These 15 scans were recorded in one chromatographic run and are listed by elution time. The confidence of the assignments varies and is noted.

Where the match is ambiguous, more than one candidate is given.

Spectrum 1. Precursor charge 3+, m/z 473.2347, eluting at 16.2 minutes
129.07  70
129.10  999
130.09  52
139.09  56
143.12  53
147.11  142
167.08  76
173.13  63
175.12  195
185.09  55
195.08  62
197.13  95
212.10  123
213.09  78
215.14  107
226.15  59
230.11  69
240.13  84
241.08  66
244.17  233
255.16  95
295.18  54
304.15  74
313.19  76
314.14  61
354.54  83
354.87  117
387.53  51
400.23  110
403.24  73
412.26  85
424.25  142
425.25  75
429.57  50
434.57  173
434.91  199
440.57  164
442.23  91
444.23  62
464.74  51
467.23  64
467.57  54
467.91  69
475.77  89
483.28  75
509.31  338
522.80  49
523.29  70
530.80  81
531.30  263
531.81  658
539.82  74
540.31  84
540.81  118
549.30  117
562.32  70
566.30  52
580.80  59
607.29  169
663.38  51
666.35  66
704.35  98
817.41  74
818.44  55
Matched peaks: no assignments
Ranked matches: unidentified

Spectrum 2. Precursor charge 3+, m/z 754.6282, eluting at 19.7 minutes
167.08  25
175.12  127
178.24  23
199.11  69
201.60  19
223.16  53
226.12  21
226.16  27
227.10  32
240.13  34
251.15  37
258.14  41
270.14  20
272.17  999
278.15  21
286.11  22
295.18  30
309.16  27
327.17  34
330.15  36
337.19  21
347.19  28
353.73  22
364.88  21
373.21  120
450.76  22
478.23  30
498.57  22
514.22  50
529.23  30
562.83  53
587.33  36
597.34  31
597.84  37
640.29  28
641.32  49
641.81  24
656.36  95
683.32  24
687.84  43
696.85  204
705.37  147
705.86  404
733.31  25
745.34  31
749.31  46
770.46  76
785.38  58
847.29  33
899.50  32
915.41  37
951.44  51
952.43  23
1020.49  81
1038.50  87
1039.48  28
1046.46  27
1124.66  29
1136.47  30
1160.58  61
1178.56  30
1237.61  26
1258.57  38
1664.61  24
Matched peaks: y1 = 175.12, internal-PTA = 270.14, y2 = 272.17, internal-PTQ-H2O = 309.16, internal-PTQ = 327.17, b3 = 330.15, internal-PTAED = 514.22, y7 = 785.38, y9-H3PO4 = 951.44, y10 = 1136.47
Ranked matches:
  MPTQS(ph)DEEKSPS(ph)PTAEDPR	0.50
  MPTQSDEEKS(ph)PS(ph)PTAEDPR	0.20
  MPTQS(ph)DEEKS(ph)PSPTAEDPR	0.15
  none of these	0.15

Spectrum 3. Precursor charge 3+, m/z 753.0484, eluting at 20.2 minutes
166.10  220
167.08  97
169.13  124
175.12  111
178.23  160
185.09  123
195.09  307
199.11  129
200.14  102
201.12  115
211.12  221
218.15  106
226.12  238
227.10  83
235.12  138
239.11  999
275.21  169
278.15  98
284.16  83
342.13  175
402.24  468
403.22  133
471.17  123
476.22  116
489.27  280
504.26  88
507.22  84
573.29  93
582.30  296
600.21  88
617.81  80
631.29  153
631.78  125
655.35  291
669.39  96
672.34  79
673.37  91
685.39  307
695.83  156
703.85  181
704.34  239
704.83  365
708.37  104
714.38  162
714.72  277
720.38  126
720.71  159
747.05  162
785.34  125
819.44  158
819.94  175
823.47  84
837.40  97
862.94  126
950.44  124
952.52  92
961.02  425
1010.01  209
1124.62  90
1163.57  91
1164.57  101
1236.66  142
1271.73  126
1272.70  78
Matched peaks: y2-H2O = 200.14, y2-NH3 = 201.12, a2 = 211.12, y2 = 218.15, b2 = 239.11, internal-PVS = 284.16, y4 = 402.24, y5 = 489.27, b5-H2O = 504.26, y7 = 685.39, parent-H3PO4^3 = 720.38, parent-H2O^3 = 747.05, y16-H3PO4^2 = 819.44, y16-H3PO4^2 iso1 = 819.94, y19-H3PO4^2 = 961.02, y19^2 = 1010.01, y11-H3PO4 = 1124.62, b11 = 1164.57
Ranked matches:
  HTPVSPSSKNEKLS(ph)PVSPSAK	0.90

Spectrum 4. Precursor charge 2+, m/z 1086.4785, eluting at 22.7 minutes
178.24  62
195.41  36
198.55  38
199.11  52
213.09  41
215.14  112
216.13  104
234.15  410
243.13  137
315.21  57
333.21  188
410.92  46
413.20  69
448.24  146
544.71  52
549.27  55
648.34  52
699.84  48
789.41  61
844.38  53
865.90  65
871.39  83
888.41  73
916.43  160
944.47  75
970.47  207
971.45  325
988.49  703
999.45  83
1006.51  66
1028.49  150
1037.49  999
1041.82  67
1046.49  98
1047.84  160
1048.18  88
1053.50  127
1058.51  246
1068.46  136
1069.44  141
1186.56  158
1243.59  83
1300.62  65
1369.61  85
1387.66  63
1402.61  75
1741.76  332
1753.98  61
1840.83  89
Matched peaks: a2 = 215.14, y2-H2O = 216.13, y2 = 234.15, b2 = 243.13, y3-H2O = 315.21, y3 = 333.21, b4-H2O = 413.20, y4 = 448.24, y16-H3PO4^2 = 865.90, b16-H3PO4^2 = 871.39, y9-H3PO4 = 888.41, y17-H3PO4^2 = 916.43, parent-H3PO4^2 = 1037.49, b9 = 1058.51, b10 = 1186.56, b11 = 1243.59, b12 = 1300.62, y13-H3PO4 = 1402.61, y15 = 1741.76, b17-H3PO4 = 1840.83
Ranked matches:
  LETSLQDRDQGGS(ph)QEDVSK	0.99

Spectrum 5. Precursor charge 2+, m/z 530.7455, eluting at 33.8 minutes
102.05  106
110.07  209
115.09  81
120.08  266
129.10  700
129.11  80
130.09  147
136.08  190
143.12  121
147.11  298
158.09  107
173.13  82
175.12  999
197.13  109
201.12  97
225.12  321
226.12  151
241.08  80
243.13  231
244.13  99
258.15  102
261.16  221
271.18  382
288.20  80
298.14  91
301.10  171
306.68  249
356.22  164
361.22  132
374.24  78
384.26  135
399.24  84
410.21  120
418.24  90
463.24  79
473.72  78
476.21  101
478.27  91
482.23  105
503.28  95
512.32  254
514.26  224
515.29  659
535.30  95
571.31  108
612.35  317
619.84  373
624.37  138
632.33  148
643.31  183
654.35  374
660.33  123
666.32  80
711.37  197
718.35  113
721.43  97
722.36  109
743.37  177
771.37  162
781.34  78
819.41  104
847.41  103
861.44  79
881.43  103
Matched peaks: no assignments
Ranked matches: not identified

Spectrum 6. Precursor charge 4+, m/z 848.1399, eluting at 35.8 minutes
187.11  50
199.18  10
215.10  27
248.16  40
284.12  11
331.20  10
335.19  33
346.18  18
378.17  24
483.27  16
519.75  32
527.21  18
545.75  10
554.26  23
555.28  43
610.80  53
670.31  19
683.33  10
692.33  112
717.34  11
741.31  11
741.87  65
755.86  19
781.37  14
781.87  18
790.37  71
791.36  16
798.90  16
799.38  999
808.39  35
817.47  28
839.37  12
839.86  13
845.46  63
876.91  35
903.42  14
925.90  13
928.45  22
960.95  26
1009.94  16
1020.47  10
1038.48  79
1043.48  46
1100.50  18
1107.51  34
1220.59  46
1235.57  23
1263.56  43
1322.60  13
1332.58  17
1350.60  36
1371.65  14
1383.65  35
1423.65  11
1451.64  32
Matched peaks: y3 = 331.20, b5 = 483.27, a9 = 817.47, b9 = 845.46, y17-H3PO4^2 = 876.91, y17^2 = 925.90, y19-H3PO4^2 = 960.95, y19^2 = 1009.94, b15 = 1371.65
Ranked matches:
  ASAPRPPPAPADGADPAPVEESEARPDGEGS(ph)PSK	0.50
  ASAPRPPPAPADGADPAPVEES(ph)EARPDGEGSPSK	0.10
  none of these	0.40

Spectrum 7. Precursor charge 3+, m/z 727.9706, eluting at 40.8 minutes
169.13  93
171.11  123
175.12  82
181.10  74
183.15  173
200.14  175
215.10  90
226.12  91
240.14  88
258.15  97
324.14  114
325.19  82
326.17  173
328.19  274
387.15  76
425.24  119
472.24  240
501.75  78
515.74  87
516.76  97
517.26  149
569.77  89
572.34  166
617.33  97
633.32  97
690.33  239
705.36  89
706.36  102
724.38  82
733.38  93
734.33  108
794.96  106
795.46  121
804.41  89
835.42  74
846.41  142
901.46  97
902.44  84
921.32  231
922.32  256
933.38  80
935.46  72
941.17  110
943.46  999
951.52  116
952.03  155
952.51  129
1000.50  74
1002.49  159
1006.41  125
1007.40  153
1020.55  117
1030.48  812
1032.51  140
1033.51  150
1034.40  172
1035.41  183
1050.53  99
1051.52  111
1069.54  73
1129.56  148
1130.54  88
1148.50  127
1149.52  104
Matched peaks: b2 = 324.14, b7 = 921.32, b7 iso1 = 922.32, y8-NH3 = 933.38, b8 = 1034.40, b8 iso1 = 1035.41, y10-H3PO4 = 1050.53, y10 = 1148.50
Ranked matches:
  HWYC(cam)C(cam)GGLPTES(ph)PHSSVK	0.20
  HWYC(cam)C(cam)GGLPTESPHSS(ph)VK	0.20
  HWYC(cam)C(cam)GGLPTESPHS(ph)SVK	0.15
  none of these	0.45
Likely also present: VDIVSPGGDNAGSLR [z=2] - y1 = 175.12, b2 = 215.10, b3 = 328.19, y9 = 846.41, y10 = 943.46, y12 = 1129.56

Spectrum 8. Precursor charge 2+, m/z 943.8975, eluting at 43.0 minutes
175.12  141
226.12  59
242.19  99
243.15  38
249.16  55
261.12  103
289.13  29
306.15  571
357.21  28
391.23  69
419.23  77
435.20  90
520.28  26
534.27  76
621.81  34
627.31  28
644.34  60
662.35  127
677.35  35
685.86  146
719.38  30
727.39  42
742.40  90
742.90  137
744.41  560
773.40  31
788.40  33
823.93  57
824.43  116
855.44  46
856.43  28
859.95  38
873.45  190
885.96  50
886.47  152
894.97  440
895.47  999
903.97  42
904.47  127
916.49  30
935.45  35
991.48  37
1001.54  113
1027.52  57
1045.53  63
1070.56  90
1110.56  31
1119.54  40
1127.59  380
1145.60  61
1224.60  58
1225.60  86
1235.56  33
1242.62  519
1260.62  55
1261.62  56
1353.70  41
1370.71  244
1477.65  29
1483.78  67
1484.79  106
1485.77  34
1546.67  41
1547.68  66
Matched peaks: y1 = 175.12, b2-NH3 = 226.12, b2 = 243.15, y6 = 773.40, y8 = 991.48, y9 = 1119.54, y12 = 1477.65, y13-H3PO4 = 1546.67, y13-H3PO4 iso1 = 1547.68
Ranked matches:
  NKS(ph)NEDQSMGNWQIR	0.90

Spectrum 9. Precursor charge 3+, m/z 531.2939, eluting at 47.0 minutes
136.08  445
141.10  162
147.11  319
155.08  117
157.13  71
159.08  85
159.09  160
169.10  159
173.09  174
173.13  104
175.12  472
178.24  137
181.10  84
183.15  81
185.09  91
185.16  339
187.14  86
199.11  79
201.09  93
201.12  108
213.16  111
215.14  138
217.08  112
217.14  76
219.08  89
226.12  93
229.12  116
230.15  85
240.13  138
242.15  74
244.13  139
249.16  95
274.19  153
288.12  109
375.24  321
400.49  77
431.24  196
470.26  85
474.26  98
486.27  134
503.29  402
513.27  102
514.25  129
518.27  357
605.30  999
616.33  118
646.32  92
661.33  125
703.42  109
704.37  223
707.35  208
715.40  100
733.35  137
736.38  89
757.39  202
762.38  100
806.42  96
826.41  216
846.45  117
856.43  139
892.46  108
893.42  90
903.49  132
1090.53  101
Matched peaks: y1 = 175.12, a2 = 185.16, b2 = 213.16, y4 = 431.24, y5 = 518.27, y6 = 605.30, y7 = 704.37, y9 = 892.46
Ranked matches:
  VLTTTALSTVSSGAQR	0.90

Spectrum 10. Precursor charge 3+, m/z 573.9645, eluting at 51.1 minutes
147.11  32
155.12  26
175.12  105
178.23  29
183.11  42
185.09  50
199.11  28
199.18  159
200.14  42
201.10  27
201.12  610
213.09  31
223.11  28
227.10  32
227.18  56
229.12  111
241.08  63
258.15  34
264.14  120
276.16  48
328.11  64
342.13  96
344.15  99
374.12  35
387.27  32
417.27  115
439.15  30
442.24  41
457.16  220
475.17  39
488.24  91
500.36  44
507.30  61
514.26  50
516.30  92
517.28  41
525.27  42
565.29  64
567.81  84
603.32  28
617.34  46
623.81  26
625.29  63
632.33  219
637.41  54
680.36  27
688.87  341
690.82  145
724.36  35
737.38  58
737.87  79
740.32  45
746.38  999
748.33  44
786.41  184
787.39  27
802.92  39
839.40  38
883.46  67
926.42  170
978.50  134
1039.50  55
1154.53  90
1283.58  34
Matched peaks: y1 = 175.12, a2 = 200.14, y9^2 = 567.81, y5 = 617.34, y10-NH3^2 = 623.81, y10^2 = 632.33, y11^2 = 688.87, b6-NH3 = 724.36, y12-H2O^2 = 737.38, y12-NH3^2 = 737.87, y12^2 = 746.38, y13^2 = 802.92, y8 = 978.50
Ranked matches:
  NLDIERPTYTNLNR picked at isotope +1	0.90
Likely also present: LLDPEDISVDHPDEK [z=3] - y1 = 147.11, b2 = 227.18, y2 = 276.16, y4 = 488.24, y5 = 625.29, y6 = 740.32, y7 = 839.40, y8 = 926.42, y9 = 1039.50, y10 = 1154.53, y11 = 1283.58

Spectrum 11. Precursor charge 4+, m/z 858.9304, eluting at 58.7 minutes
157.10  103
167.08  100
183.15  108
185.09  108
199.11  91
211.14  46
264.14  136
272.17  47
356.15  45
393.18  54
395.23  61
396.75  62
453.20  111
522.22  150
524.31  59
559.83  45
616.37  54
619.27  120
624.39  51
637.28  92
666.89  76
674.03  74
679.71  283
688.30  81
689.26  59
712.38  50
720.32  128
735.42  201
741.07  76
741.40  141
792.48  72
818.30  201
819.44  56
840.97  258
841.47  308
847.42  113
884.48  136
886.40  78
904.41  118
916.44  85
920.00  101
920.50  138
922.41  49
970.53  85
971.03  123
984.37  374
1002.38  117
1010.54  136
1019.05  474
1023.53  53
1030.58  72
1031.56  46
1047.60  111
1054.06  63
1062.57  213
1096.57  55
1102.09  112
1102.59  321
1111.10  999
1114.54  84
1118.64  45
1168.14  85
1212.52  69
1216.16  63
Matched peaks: internal-PS-CO = 157.10, internal-PS-H2O = 167.08, internal-PL-CO = 183.15, internal-PS = 185.09, b2 = 199.11, internal-PL = 211.14, y2 = 272.17, internal-PEE = 356.15, internal-PSPL = 395.23, y7^2 = 396.75, internal-PPEE = 453.20, y10^2 = 524.31, y11^2 = 559.83, y12^2 = 616.37, y5 = 624.39, internal-PPEEPS = 637.28, y13^2 = 666.89, y20^3 = 679.71, b7-H3PO4 = 720.32, y14^2 = 735.42, y22^3 = 741.07, y22^3 iso1 = 741.40, b7 = 818.30, y16^2 = 840.97, y16^2 iso1 = 841.47, y17^2 = 884.48, b9-H3PO4 = 904.41, y18^2 = 920.00, y18^2 iso1 = 920.50, y19^2 = 970.53, y19^2 iso1 = 971.03, b9-H2O = 984.37, b9 = 1002.38, y20-NH3^2 = 1010.54, y20^2 = 1019.05, y10-NH3 = 1030.58, y10 = 1047.60, y21-NH3^2 = 1054.06, y21^2 = 1062.57, y22-H2O^2 = 1102.09, y22-NH3^2 = 1102.59, y22^2 = 1111.10, b11-H3PO4 = 1114.54, y11 = 1118.64, b11 = 1212.52, y24^2 = 1216.16
Ranked matches:
  TPS(ph)PPEEPSPLPSPTASPNHTLAPASPAPVRPR	0.85
  T(ph)PSPPEEPSPLPSPTASPNHTLAPASPAPVRPR	0.10

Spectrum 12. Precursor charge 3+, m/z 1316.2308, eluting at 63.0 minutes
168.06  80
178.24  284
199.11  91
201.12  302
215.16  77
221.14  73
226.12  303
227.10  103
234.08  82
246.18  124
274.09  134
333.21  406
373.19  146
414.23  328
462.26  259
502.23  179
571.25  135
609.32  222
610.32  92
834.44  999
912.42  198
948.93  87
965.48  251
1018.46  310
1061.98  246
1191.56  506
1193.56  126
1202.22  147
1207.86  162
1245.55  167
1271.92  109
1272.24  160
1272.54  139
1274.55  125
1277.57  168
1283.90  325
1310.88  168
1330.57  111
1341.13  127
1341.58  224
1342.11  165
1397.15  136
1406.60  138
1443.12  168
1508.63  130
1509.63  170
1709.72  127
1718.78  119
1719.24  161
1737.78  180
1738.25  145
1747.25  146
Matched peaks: b4-NH3^2 = 199.11, a2 = 201.12, internal-PQ = 226.12, internal-PE = 227.10, y2 = 246.18, y3 = 333.21, internal-PQF = 373.19, b4 = 414.23, y4 = 462.26, internal-PQFE = 502.23, y5 = 609.32, y7 = 834.44, y16^2 = 912.42, y8 = 965.48, y18^2 = 1018.46, y10 = 1191.56, b13 = 1330.57
Ranked matches:
  DLKGPSSQEDESGGLEDS(ph)PDRGAC(cam)STPEMPQFESVK	0.40
  DLKGPSS(ph)QEDESGGLEDSPDRGAC(cam)STPEMPQFESVK	0.15
  DLKGPS(ph)SQEDESGGLEDSPDRGAC(cam)STPEMPQFESVK	0.15
  DLKGPSSQEDES(ph)GGLEDSPDRGAC(cam)STPEMPQFESVK	0.10

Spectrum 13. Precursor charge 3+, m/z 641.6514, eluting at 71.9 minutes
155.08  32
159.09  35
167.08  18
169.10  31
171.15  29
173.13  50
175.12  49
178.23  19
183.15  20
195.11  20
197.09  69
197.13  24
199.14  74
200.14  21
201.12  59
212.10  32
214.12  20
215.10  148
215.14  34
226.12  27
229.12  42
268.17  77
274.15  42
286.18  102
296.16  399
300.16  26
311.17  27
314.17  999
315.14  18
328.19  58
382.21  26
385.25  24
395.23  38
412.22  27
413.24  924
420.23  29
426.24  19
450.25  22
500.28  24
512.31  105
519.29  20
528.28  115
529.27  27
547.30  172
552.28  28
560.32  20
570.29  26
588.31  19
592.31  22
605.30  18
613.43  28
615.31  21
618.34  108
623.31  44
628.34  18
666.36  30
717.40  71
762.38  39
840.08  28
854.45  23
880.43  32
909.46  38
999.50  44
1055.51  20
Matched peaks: y1 = 175.12, b3-H2O = 212.10, y5^2 = 274.15, y4 = 450.25, y5 = 547.30, b7-H3PO4 = 570.29, y6 = 618.34, y12^2 = 628.34, y7 = 717.40, b10-H3PO4 = 909.46
Ranked matches:
  AASTLGS(ph)PLEAQVAPGFAR	0.65
  AAS(ph)TLGSPLEAQVAPGFAR	0.15
  AAST(ph)LGSPLEAQVAPGFAR	0.05

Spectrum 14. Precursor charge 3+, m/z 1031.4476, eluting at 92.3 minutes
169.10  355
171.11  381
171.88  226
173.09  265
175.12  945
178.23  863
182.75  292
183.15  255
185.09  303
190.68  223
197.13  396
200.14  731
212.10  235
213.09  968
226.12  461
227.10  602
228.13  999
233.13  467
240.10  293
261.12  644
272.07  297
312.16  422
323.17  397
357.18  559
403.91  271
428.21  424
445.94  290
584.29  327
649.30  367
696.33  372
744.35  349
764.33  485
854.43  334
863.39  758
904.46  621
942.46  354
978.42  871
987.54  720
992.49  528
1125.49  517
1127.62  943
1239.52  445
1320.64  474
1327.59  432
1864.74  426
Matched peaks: y1 = 175.12, a2 = 200.14, b2 = 228.13, b3 = 357.18, b4 = 428.21, y5 = 649.30, y6 = 764.33, y7 = 863.39, y8 = 978.42, y9 = 1125.49, y10 = 1239.52
Ranked matches:
  NLEAPYIPDVSS(ph)PSDTSNFDVDDDMLR	0.40
  NLEAPYIPDVS(ph)SPSDTSNFDVDDDMLR	0.15
  NLEAPYIPDVSSPS(ph)DTSNFDVDDDMLR	0.15
  NLEAPYIPDVSSPSDTS(ph)NFDVDDDMLR	0.05
  none of these	0.25

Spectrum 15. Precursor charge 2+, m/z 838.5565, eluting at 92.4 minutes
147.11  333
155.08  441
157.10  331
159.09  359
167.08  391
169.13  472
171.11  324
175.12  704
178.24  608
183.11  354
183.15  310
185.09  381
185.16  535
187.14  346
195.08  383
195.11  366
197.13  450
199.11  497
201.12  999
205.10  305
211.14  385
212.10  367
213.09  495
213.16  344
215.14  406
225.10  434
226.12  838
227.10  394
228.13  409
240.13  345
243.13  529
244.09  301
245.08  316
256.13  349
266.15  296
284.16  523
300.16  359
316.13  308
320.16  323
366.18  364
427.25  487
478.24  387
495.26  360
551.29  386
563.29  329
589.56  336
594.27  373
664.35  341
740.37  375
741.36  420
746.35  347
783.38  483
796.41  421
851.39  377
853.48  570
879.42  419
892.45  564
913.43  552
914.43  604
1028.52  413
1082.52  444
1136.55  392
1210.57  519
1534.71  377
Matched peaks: no assignments
Ranked matches: not identified

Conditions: Sample source (organism): Mus musculus. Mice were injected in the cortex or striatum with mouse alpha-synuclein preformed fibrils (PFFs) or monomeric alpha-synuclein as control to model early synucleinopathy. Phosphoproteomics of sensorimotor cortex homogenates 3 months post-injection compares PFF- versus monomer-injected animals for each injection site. Sample conditions: strain: C57; material: sensorimotor cortex homogenate; treatment: monomeric alpha-synuclein (control); time: 3 months post-injection; extract: phosphopeptide enrichment (PolyMAC). The proteins underwent trypsin digestion. Recorded with HCD fragmentation (instrument: Orbitrap Fusion Lumos).